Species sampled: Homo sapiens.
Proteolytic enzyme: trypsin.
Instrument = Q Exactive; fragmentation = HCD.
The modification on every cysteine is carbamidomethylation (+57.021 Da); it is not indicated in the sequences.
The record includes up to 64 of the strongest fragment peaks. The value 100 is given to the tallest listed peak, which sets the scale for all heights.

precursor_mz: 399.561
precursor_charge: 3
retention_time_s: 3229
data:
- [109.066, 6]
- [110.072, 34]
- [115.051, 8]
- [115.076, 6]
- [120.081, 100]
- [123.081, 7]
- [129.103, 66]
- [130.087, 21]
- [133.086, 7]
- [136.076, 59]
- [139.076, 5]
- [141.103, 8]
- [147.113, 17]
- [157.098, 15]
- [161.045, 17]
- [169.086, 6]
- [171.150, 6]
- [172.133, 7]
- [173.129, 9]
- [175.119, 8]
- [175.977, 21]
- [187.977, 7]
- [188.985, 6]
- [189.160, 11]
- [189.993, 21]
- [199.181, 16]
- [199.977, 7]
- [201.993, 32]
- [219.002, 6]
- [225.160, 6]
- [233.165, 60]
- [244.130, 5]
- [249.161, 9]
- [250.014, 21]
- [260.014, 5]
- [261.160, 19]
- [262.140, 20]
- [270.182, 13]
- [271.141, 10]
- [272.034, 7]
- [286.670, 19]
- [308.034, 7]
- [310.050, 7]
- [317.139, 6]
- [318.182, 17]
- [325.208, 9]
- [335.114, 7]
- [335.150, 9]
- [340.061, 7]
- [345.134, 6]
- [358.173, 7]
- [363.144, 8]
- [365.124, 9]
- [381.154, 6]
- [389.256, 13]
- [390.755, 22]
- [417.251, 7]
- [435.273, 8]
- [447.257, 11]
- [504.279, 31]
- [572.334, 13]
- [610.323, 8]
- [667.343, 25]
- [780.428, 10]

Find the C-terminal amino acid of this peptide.
It is lysine (K).

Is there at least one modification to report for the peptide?
Yes. Modification list: a diglycine remnant of ubiquitin on K7.

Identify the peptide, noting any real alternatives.
* FIGVLYK(+114.04)DK, 0.99

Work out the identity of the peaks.
ion	m/z
imm. F	120.081
y1-H2O	129.103
y1-NH3	130.087
imm. Y	136.076
y1	147.113
a2	233.165
y2-H2O	244.130
b2	261.160
y2	262.140
internal-IGV	270.182
b3	318.182
a4	389.256
b4	417.251
y3	504.279
y4	667.343
y5	780.428

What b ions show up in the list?
b2, b3 and b4.

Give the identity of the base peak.
m/z 120.081 is identified as imm. F, representing the immonium ion of phenylalanine.

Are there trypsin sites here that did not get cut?
None were missed.

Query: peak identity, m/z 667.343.
That peak, m/z 667.343, is y4: the last 4 residues (YKDK), charge 1+.